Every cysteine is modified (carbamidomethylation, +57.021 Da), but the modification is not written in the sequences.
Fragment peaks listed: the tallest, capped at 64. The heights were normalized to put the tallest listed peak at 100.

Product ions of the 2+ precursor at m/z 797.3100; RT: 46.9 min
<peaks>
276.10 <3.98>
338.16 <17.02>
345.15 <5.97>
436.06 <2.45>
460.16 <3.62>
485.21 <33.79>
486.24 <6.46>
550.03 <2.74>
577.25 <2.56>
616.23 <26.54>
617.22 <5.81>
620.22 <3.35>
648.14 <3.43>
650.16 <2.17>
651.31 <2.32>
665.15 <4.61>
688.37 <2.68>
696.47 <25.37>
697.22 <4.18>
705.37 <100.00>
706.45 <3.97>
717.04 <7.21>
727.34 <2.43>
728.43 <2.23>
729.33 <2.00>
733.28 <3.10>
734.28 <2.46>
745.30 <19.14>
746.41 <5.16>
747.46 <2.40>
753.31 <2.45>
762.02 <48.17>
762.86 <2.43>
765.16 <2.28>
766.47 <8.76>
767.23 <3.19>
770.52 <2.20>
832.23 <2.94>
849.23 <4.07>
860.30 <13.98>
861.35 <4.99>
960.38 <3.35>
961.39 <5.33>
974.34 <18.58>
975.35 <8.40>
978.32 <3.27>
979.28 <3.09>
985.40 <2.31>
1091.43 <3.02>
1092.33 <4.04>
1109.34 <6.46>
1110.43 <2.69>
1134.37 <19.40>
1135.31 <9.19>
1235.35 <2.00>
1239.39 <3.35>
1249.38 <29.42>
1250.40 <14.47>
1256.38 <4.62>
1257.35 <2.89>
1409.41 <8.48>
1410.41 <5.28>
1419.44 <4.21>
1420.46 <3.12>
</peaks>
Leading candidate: ALCDCNDEMFYR (confidence 99%)
Modifications: only the fixed ones
Chemical formula: C65H96N18O23S3
Monoisotopic mass: 1592.6058 Da
Share of listed intensity explained: 85%
Bonds covered: 11 of 11
Species: Trypanosoma cruzi
Precursor neutral mass: 1592.605 Da
Order not fixed by the main ion series: none
Marked peaks:
  338.16 y2
  345.15 b3
  460.16 b4
  485.21 y3
  486.24 y3 iso1
  616.23 y4
  617.22 y4 iso1
  620.22 b5
  696.47 y10-H2O(2+)
  705.37 y10(2+)
  727.34 y5-H2O
  745.30 y5
  746.41 y5 iso1
  762.02 y11(2+)
  832.23 b7-NH3
  849.23 b7
  860.30 y6
  861.35 y6 iso1
  960.38 b8-H2O
  974.34 y7
  975.35 y7 iso1
  978.32 b8
  1091.43 b9-H2O
  1092.33 b9-NH3
  1109.34 b9
  1110.43 b9 iso1
  1134.37 y8
  1135.31 y8 iso1
  1239.39 b10-NH3
  1249.38 y9
  1250.40 y9 iso1
  1256.38 b10
  1257.35 b10 iso1
  1409.41 y10
  1410.41 y10 iso1
  1419.44 b11
  1420.46 b11 iso1

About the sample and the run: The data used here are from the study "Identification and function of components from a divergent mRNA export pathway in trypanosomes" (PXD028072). The sample was obtained from Trypanosoma cruzi Dm28c. Sample details: strain: Dm28c; genotype: wild type. Protein digestion was performed with trypsin. The mass spectrometer used for acquisition was LTQ Orbitrap XL ETD. Low-resolution MS/MS; allow 0.5 m/z on fragment masses.